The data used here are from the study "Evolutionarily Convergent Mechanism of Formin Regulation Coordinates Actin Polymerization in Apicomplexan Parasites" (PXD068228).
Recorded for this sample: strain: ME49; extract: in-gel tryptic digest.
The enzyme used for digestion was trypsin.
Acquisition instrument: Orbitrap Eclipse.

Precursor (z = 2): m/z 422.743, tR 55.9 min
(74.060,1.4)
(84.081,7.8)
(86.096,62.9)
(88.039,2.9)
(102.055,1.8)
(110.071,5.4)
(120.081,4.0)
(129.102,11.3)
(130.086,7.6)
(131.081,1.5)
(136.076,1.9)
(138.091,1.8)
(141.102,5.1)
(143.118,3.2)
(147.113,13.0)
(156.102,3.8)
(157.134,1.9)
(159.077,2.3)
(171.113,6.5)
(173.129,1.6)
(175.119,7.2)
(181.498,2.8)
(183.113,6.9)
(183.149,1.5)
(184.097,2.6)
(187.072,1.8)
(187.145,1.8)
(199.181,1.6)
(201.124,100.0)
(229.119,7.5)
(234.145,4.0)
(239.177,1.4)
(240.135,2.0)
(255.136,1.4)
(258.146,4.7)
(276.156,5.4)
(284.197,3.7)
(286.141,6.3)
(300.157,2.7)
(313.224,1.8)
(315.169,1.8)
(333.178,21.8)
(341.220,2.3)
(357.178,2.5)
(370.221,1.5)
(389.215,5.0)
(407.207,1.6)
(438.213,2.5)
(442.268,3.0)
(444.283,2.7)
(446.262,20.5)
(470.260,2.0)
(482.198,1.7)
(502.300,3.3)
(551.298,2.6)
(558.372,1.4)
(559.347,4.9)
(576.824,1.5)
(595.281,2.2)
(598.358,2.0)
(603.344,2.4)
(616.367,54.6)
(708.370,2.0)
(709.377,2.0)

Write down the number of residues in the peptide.
It has 8 residues.

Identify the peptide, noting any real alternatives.
DLGLLGEK
Reliability: 0.99

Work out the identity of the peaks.
- Imm-K-NH3, 84.081
- Imm-L/I, 86.096
- a1, 88.039
- Imm-E, 102.055
- y1-H2O, 129.102
- y1-NH3, 130.086
- internal LG-CO, 143.118
- y1, 147.113
- internal GE-CO, 159.077
- internal LG, 171.113
- internal GE, 187.072
- a2, 201.124
- b2, 229.119
- a3, 258.146
- y2, 276.156
- internal LGL, 284.197
- b3, 286.141
- internal LGE, 300.157
- y3-H2O, 315.169
- y3, 333.178
- internal GLLG, 341.220
- y4, 446.262
- y5, 559.347
- y6-H2O, 598.358
- y6, 616.367

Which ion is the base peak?
Peak at m/z 201.124, assigned a2: the first 2 residues (DL), charge 1+, minus CO.

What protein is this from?
valine--tRNA ligase (TGME49_253290, S8FAP5), residues 430 to 437.

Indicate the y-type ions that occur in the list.
y1, y2, y3, y4, y5 and y6.